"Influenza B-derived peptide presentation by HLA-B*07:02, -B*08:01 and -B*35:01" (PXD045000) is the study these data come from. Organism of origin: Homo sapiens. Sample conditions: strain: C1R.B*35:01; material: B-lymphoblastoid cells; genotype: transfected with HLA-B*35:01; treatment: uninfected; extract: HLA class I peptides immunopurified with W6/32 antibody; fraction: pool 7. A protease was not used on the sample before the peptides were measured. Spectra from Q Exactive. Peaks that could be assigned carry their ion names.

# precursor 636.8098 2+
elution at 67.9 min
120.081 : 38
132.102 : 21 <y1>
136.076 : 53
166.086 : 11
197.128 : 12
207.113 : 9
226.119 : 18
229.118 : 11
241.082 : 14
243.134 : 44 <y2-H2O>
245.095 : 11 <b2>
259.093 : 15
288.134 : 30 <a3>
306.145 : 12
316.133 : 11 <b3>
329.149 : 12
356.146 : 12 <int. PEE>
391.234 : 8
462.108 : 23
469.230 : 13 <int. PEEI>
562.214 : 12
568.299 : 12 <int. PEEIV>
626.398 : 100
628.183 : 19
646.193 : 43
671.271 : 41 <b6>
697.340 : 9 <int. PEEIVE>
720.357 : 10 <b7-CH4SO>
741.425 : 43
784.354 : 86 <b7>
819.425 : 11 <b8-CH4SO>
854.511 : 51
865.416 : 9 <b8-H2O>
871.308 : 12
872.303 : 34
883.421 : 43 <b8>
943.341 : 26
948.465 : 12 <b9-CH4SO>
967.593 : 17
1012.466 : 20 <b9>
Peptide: M[+15.9949]PAPEEIVEEL - 0.99
Mods: oxidation on M1
Elemental formula: C55H89N11O21S
Error: +7.5 ppm
Explained intensity: 40%
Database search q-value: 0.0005
Protein match: Proliferation marker protein Ki-67 (MKI67, P46013)
Location: 3015-3025
Neutral mass: 1271.605 Da